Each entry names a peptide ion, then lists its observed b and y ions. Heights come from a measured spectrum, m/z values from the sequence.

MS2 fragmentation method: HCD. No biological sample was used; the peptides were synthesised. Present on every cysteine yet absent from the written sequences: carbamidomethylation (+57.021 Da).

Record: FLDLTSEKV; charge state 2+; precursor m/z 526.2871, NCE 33
118.086; 4 <y1+> | 246.181; 34 <y2+> | 261.160; 28 <b2+> | 375.224; 9 <y3+> | 376.187; 35 <b3+> | 462.256; 22 <y4+> | 489.271; 1 <b4+> | 563.304; 30 <y5+>
676.388; 22 <y6+> | 791.415; 100 <y7+> | 904.499; 26 <y8+>

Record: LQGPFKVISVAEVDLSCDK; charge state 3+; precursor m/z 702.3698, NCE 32
147.113; 23 <y1+> | 242.150; 15 <b2+> | 262.140; 14 <y2+> | 422.170; 35 <y3+> | 485.790; 7 <b9++> | 509.202; 68 <y4+> | 535.324; 4 <b10++> | 543.293; 4 <b5+>
570.842; 5 <b11++> | 622.286; 45 <y5+> | 671.388; 3 <b6+> | 737.313; 100 <y6+> | 770.456; 16 <b7+> | 836.382; 58 <y7+> | 883.540; 11 <b8+> | 965.424; 41 <y8+>
970.572; 30 <b9+> | 1036.462; 32 <y9+> | 1069.641; 17 <b10+> | 1140.678; 11 <b11+> | 1222.562; 5 <y11+> | 1269.720; 11 <b12+>

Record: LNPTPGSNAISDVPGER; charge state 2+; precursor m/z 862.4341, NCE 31
175.119; 2 <y1+> | 228.134; 19 <b2+> | 325.187; 3 <b3+> | 361.183; 1 <y3+> | 426.235; 9 <b4+> | 458.236; 21 <y4+> | 557.304; 17 <y5+> | 649.820; 100 <y13++>
672.331; 4 <y6+> | 700.344; 9 <y14++> | 748.871; 52 <y15++> | 759.363; 17 <y7+> | 805.892; 5 <y16++> | 852.421; 1 <b9+> | 872.447; 10 <y8+> | 943.484; 5 <y9+>
1057.527; 5 <y10+> | 1144.559; 4 <y11+> | 1201.581; 6 <y12+> | 1266.632; 1 <b13+> | 1298.634; 69 <y13+> | 1399.681; 3 <y14+> | 1496.734; 7 <y15+>

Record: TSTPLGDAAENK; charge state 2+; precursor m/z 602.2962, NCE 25
147.113; 5 <y1+> | 189.087; 11 <b2+> | 261.156; 6 <y2+> | 290.135; 6 <b3+> | 387.187; 1 <b4+> | 457.733; 100 <y9++> | 461.235; 3 <y4+> | 500.271; 3 <b5+>
508.256; 57 <y10++> | 532.273; 4 <y5+> | 551.772; 3 <y11++> | 557.293; 2 <b6+> | 647.299; 4 <y6+> | 704.321; 20 <y7+> | 817.405; 10 <y8+> | 914.458; 65 <y9+>
1015.505; 8 <y10+>

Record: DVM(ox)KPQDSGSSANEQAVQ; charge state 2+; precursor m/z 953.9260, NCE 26
147.076; 8 <y1+> | 215.103; 3 <b2+> | 246.145; 9 <y2+> | 317.182; 4 <y3+> | 362.138; 20 <b3+> | 445.241; 4 <y4+> | 490.233; 8 <b4+> | 610.267; 2 <b12++>
667.288; 7 <b13++> | 715.344; 6 <b6+> | 731.809; 27 <b14++> | 759.363; 1 <y7+> | 795.839; 27 <b15++> | 830.371; 11 <b7+> | 831.357; 100 <b16++> | 880.891; 19 <b17++>
917.403; 7 <b8+> | 974.425; 4 <b9+> | 1061.457; 6 <b10+> | 1077.481; 1 <y11+> | 1148.489; 4 <b11+> | 1219.526; 10 <b12+> | 1333.569; 5 <b13+> | 1417.619; 2 <y14+>
1462.611; 5 <b14+>

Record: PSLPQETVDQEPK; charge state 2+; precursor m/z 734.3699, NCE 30
147.113; 16 <y1+> | 185.092; 65 <b2+> | 244.166; 53 <y2+> | 298.176; 33 <b3+> | 501.267; 26 <y4+> | 537.259; 5 <y9++> | 585.786; 85 <y10++> | 616.294; 13 <y5+>
642.328; 21 <y11++> | 715.362; 7 <y6+> | 816.410; 20 <y7+> | 945.452; 25 <y8+> | 967.473; 7 <b9+> | 1073.511; 11 <y9+> | 1170.564; 100 <y10+> | 1370.680; 11 <y12+>

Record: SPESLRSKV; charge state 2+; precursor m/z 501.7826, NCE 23
118.086; 2 <y1+> | 185.092; 18 <b2+> | 246.181; 2 <y2+> | 314.135; 18 <b3+> | 333.213; 3 <y3+> | 401.167; 6 <b4+> | 409.740; 23 <y7++> | 443.243; 100 <b8++>
458.267; 56 <y8++> | 489.314; 8 <y4+> | 602.398; 10 <y5+> | 670.352; 6 <b6+> | 689.430; 33 <y6+> | 757.384; 3 <b7+> | 818.473; 29 <y7+> | 885.479; 5 <b8+>
915.526; 1 <y8+>

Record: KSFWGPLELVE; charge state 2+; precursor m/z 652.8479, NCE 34
148.060; 89 <y1+> | 216.134; 3 <b2+> | 247.129; 77 <y2+> | 303.655; 1 <b5++> | 352.182; 8 <b6++> | 360.213; 3 <y3+> | 363.203; 5 <b3+> | 408.724; 5 <b7++>
473.245; 14 <b8++> | 489.255; 1 <y4+> | 529.787; 4 <b9++> | 549.282; 17 <b4+> | 579.321; 1 <b10++> | 606.303; 19 <b5+> | 699.392; 1 <y6+> | 703.356; 3 <b6+>
756.414; 1 <y7+> | 816.440; 22 <b7+> | 942.493; 1 <y8+> | 945.483; 100 <b8+> | 1058.567; 77 <b9+> | 1157.635; 9 <b10+>

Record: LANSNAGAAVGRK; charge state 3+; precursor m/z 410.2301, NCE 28
147.113; 2 <y1+> | 185.128; 25 <b2+> | 230.156; 3 <y4++> | 265.674; 6 <y5++> | 299.171; 2 <b3+> | 301.193; 3 <y6++> | 329.703; 4 <y7++> | 360.235; 18 <y3+>
365.222; 5 <y8++> | 422.243; 11 <y9++> | 459.304; 13 <y4+> | 465.759; 32 <y10++> | 500.246; 2 <b5+> | 522.781; 100 <y11++> | 530.341; 19 <y5+> | 558.299; 83 <y12++>
601.378; 10 <y6+> | 628.305; 2 <b7+> | 658.399; 32 <y7+> | 729.437; 13 <y8+> | 843.480; 6 <y9+> | 930.512; 4 <y10+>

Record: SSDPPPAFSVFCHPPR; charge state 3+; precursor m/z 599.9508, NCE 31
175.071; 9 <b2+> | 175.119; 8 <y1+> | 253.645; 2 <y4++> | 290.098; 8 <b3+> | 369.224; 24 <y3+> | 456.729; 1 <y7++> | 500.245; 4 <y8++> | 506.283; 5 <y4+>
573.779; 5 <y9++> | 609.298; 5 <y10++> | 657.824; 46 <y11++> | 666.314; 5 <y5+> | 706.351; 100 <y12++> | 754.877; 47 <y13++> | 812.390; 2 <y14++> | 813.382; 8 <y6+>
912.451; 4 <y7+> | 999.483; 7 <y8+> | 1146.551; 4 <y9+> | 1217.588; 2 <y10+> | 1314.641; 7 <y11+> | 1411.694; 2 <y12+>

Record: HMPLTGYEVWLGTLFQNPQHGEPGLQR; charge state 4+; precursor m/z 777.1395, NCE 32
175.119; 11 <y1+> | 269.107; 22 <b2+> | 285.672; 3 <y5++> | 303.178; 4 <y2+> | 400.692; 7 <b7++> | 447.233; 5 <y8++> | 465.213; 9 <b8++> | 473.283; 3 <y4+>
479.243; 5 <b4+> | 503.252; 5 <y13+++> | 514.747; 9 <b9++> | 559.789; 18 <y10++> | 570.336; 61 <y5+> | 580.291; 5 <b5+> | 607.787; 12 <b10++> | 616.810; 18 <y11++>
637.313; 20 <b6+> | 664.329; 4 <b11++> | 680.839; 7 <y12++> | 699.378; 5 <y6+> | 754.374; 58 <y13++> | 756.400; 41 <y7+> | 800.376; 18 <b7+> | 810.916; 15 <y14++>
861.440; 18 <y15++> | 873.440; 3 <b15++> | 889.950; 100 <y16++> | 893.459; 25 <y8+> | 897.432; 3 <b24+++> | 929.419; 64 <b8+> | 937.469; 10 <b16++> | 946.484; 25 <y25+++>
946.492; 25 <y17++> | 1021.517; 3 <y9+> | 1028.487; 98 <b9+> | 1039.532; 15 <y18++> | 1089.066; 3 <y19++> | 1118.570; 51 <y10+> | 1214.566; 22 <b10+> | 1232.613; 13 <y11+>
1360.672; 6 <y12+> | 1507.740; 3 <y13+>

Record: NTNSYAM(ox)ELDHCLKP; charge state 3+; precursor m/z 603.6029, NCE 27
116.071; 57 <y1+> | 216.098; 64 <b2+> | 244.166; 18 <y2+> | 327.673; 5 <y5++> | 330.141; 4 <b3+> | 357.250; 2 <y3+> | 385.187; 1 <y6++> | 417.173; 6 <b4+>
441.729; 3 <y7++> | 506.250; 4 <y8++> | 517.280; 8 <y4+> | 579.768; 17 <y9++> | 615.286; 65 <y10++> | 646.764; 1 <b11++> | 654.339; 14 <y5+> | 696.818; 41 <y11++>
740.334; 70 <y12++> | 769.366; 12 <y6+> | 797.355; 100 <y13++> | 847.879; 15 <y14++> | 882.450; 5 <y7+> | 1011.493; 7 <y8+> | 1158.528; 4 <y9+> | 1229.565; 7 <y10+>
1392.629; 1 <y11+> | 1452.552; 2 <b12+>

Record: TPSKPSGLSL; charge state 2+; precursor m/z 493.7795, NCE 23
132.102; 21 <y1+> | 199.108; 22 <b2+> | 219.134; 75 <y2+> | 286.140; 2 <b3+> | 332.218; 2 <y3+> | 384.716; 9 <b8++> | 389.239; 1 <y4+> | 394.729; 1 <y8++>
414.235; 28 <b4+> | 428.232; 42 <b9++> | 443.256; 100 <y9++> | 476.271; 5 <y5+> | 511.287; 1 <b5+> | 573.324; 14 <y6+> | 598.320; 3 <b6+> | 655.341; 6 <b7+>
701.419; 5 <y7+> | 768.425; 74 <b8+> | 788.451; 46 <y8+> | 855.457; 28 <b9+> | 885.504; 10 <y9+>

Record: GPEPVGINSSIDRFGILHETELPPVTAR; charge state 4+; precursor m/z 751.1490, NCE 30
155.081; 52 <b2+> | 175.119; 9 <y1+> | 272.166; 3 <y5++> | 284.124; 51 <b3+> | 320.692; 25 <y6++> | 480.245; 5 <b5+> | 537.267; 2 <b6+> | 543.325; 9 <y5+>
625.330; 12 <y11++> | 640.378; 62 <y6+> | 650.351; 6 <b7+> | 673.681; 3 <b19+++> | 681.872; 2 <y12++> | 707.364; 4 <b20+++> | 750.378; 6 <b21+++> | 753.462; 11 <y7+>
784.748; 9 <y21+++> | 822.443; 6 <y22+++> | 841.450; 27 <y23+++> | 874.473; 14 <y24+++> | 882.504; 10 <y8+> | 906.824; 100 <y25+++> | 918.510; 5 <y16++> | 919.480; 6 <b26+++>
945.497; 4 <b18++> | 949.838; 9 <y26+++> | 983.552; 22 <y9+> | 1112.595; 9 <y10+> | 1176.619; 5 <y21++> | 1261.672; 4 <y23++>